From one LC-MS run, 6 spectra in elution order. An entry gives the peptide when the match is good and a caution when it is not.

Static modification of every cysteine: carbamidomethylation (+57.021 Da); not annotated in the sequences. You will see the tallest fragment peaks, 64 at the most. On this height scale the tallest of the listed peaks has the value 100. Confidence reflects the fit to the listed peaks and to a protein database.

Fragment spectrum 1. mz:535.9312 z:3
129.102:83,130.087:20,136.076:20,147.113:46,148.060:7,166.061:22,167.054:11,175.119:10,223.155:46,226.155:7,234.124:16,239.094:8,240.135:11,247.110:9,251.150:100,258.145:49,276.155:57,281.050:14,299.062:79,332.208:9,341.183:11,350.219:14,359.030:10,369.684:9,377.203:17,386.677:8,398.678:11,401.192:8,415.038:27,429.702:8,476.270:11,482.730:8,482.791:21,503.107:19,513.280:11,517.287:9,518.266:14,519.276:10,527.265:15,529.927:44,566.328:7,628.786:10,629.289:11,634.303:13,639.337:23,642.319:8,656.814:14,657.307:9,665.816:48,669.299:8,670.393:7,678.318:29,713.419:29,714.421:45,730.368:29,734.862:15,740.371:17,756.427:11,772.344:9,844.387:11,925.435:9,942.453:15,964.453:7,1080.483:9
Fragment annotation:
m/z 147.113: y1 +K
m/z 276.155: y2 +E
m/z 519.276: y4 +KD
m/z 634.303: y5 +N[+0.9840]
m/z 964.453: y8 +SDK
m/z 482.730: y8^2
m/z 628.786: y10^2 +YE
m/z 678.318: y11^2 +V
m/z 734.862: y12^2 +L
m/z 251.150: b2 +HL
m/z 350.219: b3 +V
m/z 513.280: b4 +Y
m/z 642.319: b5 +E
m/z 844.387: b7 +SD
m/z 665.816: b11^2
m/z 129.102: y1-H2O
m/z 130.087: y1-NH3
m/z 258.145: y2-H2O
m/z 332.208: b3-H2O
m/z 656.814: b11-H2O^2
m/z 657.307: b11-NH3^2
m/z 223.155: a2
m/z 529.927: p-H2O^3
m/z 136.076: imm Y
m/z 629.289: y10^2 13C
Rank 1: HLVYESDKN[+0.9840]KDEK
P(correct): 99%

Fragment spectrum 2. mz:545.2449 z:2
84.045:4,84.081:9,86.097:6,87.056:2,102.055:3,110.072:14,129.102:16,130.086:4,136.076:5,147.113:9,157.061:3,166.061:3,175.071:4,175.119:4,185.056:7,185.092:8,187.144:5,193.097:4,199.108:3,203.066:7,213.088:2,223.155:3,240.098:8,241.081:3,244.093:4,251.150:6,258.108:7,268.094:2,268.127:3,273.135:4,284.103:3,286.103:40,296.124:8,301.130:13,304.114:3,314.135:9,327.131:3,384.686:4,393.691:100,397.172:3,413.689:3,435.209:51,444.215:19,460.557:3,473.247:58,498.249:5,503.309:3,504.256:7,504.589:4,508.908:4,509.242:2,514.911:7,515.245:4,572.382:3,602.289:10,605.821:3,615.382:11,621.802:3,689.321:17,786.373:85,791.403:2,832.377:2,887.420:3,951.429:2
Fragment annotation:
m/z 175.119: y1 +R
m/z 473.247: y5
m/z 602.289: y6 +E
m/z 689.321: y7 +S
m/z 786.373: y8 +P
m/z 393.691: y8^2
m/z 887.420: y9 +T
m/z 444.215: y9^2
m/z 203.066: b2 +N[+0.9840]S
m/z 304.114: b3 +T
m/z 384.686: y8-H2O^2
m/z 435.209: y9-H2O^2
m/z 185.056: b2-H2O
m/z 286.103: b3-H2O
m/z 175.071: a2
m/z 185.092: internal-PS
m/z 199.108: internal-TP
m/z 296.124: internal-PSE-H2O
m/z 314.135: internal-PSE
m/z 84.045: imm E-H2O
m/z 102.055: imm E
Rank 1: N[+0.9840]STPSEPGSGR
P(correct): 99%

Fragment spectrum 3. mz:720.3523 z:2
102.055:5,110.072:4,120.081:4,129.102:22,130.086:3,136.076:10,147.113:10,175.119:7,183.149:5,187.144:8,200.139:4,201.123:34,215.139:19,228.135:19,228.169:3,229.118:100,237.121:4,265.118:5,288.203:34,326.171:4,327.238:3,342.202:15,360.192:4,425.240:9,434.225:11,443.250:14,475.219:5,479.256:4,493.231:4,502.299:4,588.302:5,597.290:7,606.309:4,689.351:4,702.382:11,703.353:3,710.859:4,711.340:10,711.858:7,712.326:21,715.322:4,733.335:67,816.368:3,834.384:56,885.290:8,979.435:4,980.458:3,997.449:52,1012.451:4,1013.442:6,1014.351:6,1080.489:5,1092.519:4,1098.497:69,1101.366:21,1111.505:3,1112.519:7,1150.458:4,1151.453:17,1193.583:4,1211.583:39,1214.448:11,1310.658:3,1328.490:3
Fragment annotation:
m/z 147.113: y1 +K
m/z 434.225: y4 +GTQ[+0.9840]
m/z 733.335: y7 +PSD
m/z 834.384: y8 +T
m/z 997.449: y9 +Y
m/z 1098.497: y10 +T
m/z 1211.583: y11 +I
m/z 229.118: b2 +VE
m/z 342.202: b3 +I
m/z 443.250: b4 +T
m/z 606.309: b5 +Y
m/z 129.102: y1-H2O
m/z 130.086: y1-NH3
m/z 715.322: y7-H2O
m/z 816.368: y8-H2O
m/z 979.435: y9-H2O
m/z 1080.489: y10-H2O
m/z 597.290: y11-H2O^2
m/z 425.240: b4-H2O
m/z 588.302: b5-H2O
m/z 689.351: b6-H2O
m/z 201.123: a2
m/z 711.340: p-H2O^2
m/z 187.144: internal-IT-CO
m/z 215.139: internal-IT
m/z 237.121: internal-TY-CO
m/z 265.118: internal-TY
m/z 102.055: imm E
m/z 136.076: imm Y
Rank 1: VEITYTPSDGTQ[+0.9840]K
P(correct): 99%

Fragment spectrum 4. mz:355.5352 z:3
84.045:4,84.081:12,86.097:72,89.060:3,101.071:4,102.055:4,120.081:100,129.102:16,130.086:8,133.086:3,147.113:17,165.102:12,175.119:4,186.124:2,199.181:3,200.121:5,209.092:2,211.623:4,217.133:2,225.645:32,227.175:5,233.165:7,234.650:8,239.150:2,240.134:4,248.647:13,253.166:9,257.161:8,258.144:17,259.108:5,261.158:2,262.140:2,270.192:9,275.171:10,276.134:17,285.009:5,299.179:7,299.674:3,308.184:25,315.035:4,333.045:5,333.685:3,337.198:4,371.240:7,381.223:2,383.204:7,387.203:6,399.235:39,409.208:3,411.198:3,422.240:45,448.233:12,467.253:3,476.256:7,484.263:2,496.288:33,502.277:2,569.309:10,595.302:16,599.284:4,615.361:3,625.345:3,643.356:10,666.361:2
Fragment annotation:
m/z 147.113: y1 +K
m/z 275.171: y2 +Q
m/z 422.240: y3 +F
m/z 211.623: y3^2
m/z 569.309: y4 +F
m/z 666.361: y5 +P
m/z 333.685: y5^2
m/z 476.256: y7^2 +RQ[+0.9840]
m/z 270.192: b2 +LR
m/z 399.235: b3 +Q[+0.9840]
m/z 200.121: b3^2
m/z 496.288: b4 +P
m/z 248.647: b4^2
m/z 643.356: b5 +F
m/z 129.102: y1-H2O
m/z 130.086: y1-NH3
m/z 257.161: y2-H2O
m/z 258.144: y2-NH3
m/z 253.166: b2-NH3
m/z 381.223: b3-H2O
m/z 240.134: b4-NH3^2
m/z 625.345: b5-H2O
m/z 387.203: b6-NH3^2
m/z 371.240: a3
m/z 615.361: a5
m/z 276.134: internal-FQ
m/z 383.204: internal-RQ[+0.9840]P
m/z 84.045: imm Q-NH3
m/z 84.081: imm K-NH3
m/z 86.097: imm L/I
m/z 101.071: imm Q
m/z 120.081: imm F
Rank 1: LRQ[+0.9840]PFFQK
P(correct): 99%

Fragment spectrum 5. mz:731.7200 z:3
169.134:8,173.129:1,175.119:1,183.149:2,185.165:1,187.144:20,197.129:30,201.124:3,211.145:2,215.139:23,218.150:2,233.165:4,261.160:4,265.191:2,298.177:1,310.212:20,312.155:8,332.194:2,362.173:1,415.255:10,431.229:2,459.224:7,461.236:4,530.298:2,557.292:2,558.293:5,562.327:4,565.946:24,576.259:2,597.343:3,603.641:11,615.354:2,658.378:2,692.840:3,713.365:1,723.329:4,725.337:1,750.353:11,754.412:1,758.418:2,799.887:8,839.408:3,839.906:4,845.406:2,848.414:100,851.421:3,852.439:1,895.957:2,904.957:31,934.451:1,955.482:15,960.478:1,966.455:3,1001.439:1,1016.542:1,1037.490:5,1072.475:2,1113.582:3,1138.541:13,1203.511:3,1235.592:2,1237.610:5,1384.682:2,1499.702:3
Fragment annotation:
m/z 218.150: y2 +AK
m/z 332.194: y3 +N
m/z 461.236: y4 +E
m/z 576.259: y5 +D
m/z 723.329: y6 +F
m/z 362.173: y6^2
m/z 851.421: y7 +K
m/z 966.455: y8 +D
m/z 1037.490: y9 +A
m/z 1138.541: y10 +T
m/z 1237.610: y11 +V
m/z 1384.682: y12 +F
m/z 692.840: y12^2
m/z 1499.702: y13 +D
m/z 750.353: y13^2
m/z 799.887: y14^2 +V
m/z 848.414: y15^2 +P
m/z 904.957: y16^2 +L
m/z 603.641: y16^3
m/z 955.482: y17^2 +T
m/z 201.124: y2-NH3
m/z 839.408: y15-H2O^2
m/z 839.906: y15-NH3^2
m/z 895.957: y16-H2O^2
m/z 169.134: internal-PV-CO
m/z 183.149: internal-LP-CO
m/z 187.144: internal-IT-CO
m/z 197.129: internal-PV
m/z 211.145: internal-LP
m/z 215.139: internal-IT
m/z 310.212: internal-LPV
m/z 312.155: internal-PVD
m/z 459.224: internal-PVDF
m/z 558.293: internal-PVDFV
Rank 1: [+42.0106]-KITLPVDFVTADKFDENAK
P(correct): 95%

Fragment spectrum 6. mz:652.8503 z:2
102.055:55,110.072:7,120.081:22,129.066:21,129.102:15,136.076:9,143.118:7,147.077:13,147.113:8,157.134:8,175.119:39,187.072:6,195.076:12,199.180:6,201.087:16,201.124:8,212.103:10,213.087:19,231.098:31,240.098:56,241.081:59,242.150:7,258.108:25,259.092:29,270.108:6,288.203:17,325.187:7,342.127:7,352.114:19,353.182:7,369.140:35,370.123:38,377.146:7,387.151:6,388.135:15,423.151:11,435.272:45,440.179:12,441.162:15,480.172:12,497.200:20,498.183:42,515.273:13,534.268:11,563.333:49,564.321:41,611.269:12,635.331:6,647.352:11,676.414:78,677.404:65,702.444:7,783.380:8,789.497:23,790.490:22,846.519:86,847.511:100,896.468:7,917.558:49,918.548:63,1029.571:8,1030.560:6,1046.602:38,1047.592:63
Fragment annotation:
m/z 175.119: y1 +R
m/z 288.203: y2 +L
m/z 435.272: y3 +F
m/z 563.333: y4 +Q
m/z 676.414: y5 +L
m/z 789.497: y6 +L
m/z 846.519: y7 +G
m/z 917.558: y8 +A
m/z 1046.602: y9 +E
m/z 258.108: b2 +EQ
m/z 387.151: b3 +E
m/z 1029.571: y9-NH3
m/z 240.098: b2-H2O
m/z 241.081: b2-NH3
m/z 369.140: b3-H2O
m/z 370.123: b3-NH3
m/z 440.179: b4-H2O
m/z 441.162: b4-NH3
m/z 497.200: b5-H2O
m/z 498.183: b5-NH3
m/z 611.269: b6-NH3
m/z 102.055: a1
m/z 129.066: internal-AG
m/z 201.087: internal-EA
m/z 242.150: internal-LQ
m/z 120.081: imm F
Rank 1: EQEAGLLQFLR at M+1
P(correct): 75%
Other contenders: EQ[+0.9840]EAGLLQFLR (prob. 10%)

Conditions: Species: Homo sapiens. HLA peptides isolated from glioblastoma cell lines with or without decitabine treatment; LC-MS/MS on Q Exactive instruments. Recorded for this sample: material: glioblastoma cell line cells. Fragmented using HCD.